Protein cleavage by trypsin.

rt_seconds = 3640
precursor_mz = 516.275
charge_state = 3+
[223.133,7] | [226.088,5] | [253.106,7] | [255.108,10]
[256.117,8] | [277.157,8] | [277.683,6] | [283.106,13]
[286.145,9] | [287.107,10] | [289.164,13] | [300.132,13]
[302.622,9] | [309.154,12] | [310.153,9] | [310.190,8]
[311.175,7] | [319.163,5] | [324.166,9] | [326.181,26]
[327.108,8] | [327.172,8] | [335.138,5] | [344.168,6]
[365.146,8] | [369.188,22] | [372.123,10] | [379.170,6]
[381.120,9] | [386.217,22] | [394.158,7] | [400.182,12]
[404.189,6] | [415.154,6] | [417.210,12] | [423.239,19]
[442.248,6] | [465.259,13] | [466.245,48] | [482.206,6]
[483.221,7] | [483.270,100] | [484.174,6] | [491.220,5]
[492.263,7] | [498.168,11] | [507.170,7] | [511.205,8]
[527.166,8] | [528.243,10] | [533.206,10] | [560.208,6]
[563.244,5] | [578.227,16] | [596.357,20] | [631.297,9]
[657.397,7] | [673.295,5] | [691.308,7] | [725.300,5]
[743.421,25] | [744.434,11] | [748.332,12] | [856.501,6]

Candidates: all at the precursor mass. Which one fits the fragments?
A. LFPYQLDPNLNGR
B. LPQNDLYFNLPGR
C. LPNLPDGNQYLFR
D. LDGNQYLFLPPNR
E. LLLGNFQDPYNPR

D

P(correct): 0.99
Peak labels: 483.270 is y4, 466.245 is y4-NH3, 743.421 is y6, 369.188 is y3-NH3, 386.217 is y3, 596.357 is y5, 300.132 is internal GNQ, 465.259 is y4-H2O, 289.164 is y2, 400.182 is b4, 528.243 is b5, 286.145 is b3, 277.157 is internal YL, 691.308 is b6, 856.501 is y7, 673.295 is b6-H2O